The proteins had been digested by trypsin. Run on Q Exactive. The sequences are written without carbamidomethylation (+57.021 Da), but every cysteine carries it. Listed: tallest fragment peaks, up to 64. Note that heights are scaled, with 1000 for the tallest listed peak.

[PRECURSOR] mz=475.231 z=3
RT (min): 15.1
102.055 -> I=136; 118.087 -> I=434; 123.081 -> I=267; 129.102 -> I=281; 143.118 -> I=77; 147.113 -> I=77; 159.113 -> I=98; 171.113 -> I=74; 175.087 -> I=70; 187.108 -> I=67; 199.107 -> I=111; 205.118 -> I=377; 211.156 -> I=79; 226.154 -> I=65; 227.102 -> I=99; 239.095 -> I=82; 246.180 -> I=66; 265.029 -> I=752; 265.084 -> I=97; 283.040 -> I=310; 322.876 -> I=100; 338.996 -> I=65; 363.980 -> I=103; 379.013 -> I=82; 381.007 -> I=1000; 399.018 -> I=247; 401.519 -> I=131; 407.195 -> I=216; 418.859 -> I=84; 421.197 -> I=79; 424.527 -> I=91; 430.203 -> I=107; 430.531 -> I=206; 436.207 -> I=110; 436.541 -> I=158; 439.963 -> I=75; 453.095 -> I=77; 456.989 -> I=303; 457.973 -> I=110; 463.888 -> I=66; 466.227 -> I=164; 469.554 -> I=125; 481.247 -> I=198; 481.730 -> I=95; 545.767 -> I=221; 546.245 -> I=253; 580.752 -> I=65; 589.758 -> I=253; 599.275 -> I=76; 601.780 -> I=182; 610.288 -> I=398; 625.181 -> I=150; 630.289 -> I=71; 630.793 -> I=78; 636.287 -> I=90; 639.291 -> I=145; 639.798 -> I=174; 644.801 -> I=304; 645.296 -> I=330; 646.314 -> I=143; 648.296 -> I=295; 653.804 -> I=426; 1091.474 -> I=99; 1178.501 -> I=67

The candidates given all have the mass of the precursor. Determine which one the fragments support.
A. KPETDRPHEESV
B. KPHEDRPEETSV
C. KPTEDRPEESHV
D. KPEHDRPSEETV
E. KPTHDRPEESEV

KPETDRPHEESV, choice A.

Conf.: 0.99
Fragment annotation:
102.055 → imm. E
118.087 → y1
187.108 → y2-H2O
205.118 → y2
226.154 → b2
469.554 → precursor-NH3+++
481.247 → b8++
545.767 → b9++
599.275 → internal PETDR
601.780 → b10-NH3++
610.288 → b10++
639.291 → y11-H2O++
639.798 → y11-H2O++ M+1
644.801 → b11-H2O++
645.296 → b11-NH3++
648.296 → y11++
653.804 → b11++